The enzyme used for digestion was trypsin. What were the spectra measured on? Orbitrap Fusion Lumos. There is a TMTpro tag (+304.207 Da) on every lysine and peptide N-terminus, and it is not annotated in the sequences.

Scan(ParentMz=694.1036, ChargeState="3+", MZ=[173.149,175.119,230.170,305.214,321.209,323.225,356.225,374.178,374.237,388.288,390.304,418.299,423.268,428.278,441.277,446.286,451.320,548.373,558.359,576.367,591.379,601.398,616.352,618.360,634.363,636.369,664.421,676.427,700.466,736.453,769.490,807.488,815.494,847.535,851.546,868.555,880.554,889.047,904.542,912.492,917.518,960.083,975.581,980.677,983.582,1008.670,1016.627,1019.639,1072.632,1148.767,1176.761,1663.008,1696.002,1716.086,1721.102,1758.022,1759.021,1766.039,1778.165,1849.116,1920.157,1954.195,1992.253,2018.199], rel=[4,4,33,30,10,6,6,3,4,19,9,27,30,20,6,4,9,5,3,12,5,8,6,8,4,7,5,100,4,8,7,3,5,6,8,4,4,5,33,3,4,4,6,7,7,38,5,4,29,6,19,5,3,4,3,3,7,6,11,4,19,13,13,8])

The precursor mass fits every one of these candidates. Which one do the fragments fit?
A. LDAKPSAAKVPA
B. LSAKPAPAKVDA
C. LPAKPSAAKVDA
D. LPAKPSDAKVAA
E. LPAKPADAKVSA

The answer is B.

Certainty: high, 99%
Annotation: 736.45 y4; 807.49 y5; 904.54 y6; 975.58 y7; 1072.63 y8; 1663.01 y11; 418.30 b1; 576.37 b3; 1008.67 b4; 1176.76 b6; 558.36 b3-H2O; 664.42 b8-NH3^2; 390.30 a1; 548.37 a3; 980.68 a4; 1148.77 a6; 591.38 internal-SAK; 601.40 internal-AKP; 700.47 internal-PAKV; 769.49 internal-PAPAK; 815.49 internal-PAKVD; 868.56 internal-PAPAKV; 305.21 cleaved tag